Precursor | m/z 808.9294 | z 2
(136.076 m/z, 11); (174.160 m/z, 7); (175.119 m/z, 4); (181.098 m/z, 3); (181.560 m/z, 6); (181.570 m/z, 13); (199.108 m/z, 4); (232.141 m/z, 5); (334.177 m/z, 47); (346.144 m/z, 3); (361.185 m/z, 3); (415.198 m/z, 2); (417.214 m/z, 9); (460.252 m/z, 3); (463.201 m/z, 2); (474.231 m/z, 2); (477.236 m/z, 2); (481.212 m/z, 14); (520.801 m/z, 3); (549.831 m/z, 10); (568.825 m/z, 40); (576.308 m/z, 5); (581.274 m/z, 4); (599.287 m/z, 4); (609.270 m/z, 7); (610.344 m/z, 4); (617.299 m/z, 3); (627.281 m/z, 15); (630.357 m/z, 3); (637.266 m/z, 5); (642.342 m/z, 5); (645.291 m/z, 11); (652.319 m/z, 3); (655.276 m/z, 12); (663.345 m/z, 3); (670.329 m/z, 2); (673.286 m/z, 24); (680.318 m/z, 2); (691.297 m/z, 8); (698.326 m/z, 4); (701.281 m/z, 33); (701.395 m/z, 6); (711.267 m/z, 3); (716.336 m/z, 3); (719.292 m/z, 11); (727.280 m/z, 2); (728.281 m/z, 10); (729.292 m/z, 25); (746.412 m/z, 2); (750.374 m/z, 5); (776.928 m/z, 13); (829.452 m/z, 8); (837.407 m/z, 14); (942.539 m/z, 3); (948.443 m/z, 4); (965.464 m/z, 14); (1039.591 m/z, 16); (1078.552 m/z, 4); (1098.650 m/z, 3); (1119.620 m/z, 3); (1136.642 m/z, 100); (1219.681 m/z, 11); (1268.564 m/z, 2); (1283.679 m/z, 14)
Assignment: YK[+42.0106]M[+15.9949]PPIQAK[+42.0106]VEGR
How sure: 90%
Other possibilities: n/a
Modified residues: acetylation on K2, oxidation on M3 and acetylation on K9
Elemental formula: C72H117N19O21S
Monoisotopic mass: 1615.8392 Da
Mass error: +3.1 ppm
Explained intensity: 52%
Bond coverage: 11 of 12
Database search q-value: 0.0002
Labelled peaks: 1136.642 = y10, 334.177 = b2, 568.825 = y10^2, 1039.591 = y9, 1283.679 = y11, 481.212 = b3, 776.928 = prec-64^2, 136.076 = immonium Y, 1219.681 = y11-64, 417.214 = b3-64, 829.452 = y7, 701.395 = y6, 232.141 = y2, 642.342 = y11^2, 175.119 = y1, 610.344 = y11-64^2, 630.357 = y5, 460.252 = y4, 361.185 = y3, 1119.620 = y10-17, 942.539 = y8, 463.201 = b3-18, 415.198 = internal K[+42.0106]M[+15.9949]P

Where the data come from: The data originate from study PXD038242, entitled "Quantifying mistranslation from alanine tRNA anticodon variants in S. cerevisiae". The sample was sourced from Saccharomyces cerevisiae. Sample conditions: material: cells; medium: medium lacking leucine and uracil. Enzyme: trypsin. Recorded with HCD fragmentation (instrument: Orbitrap Eclipse).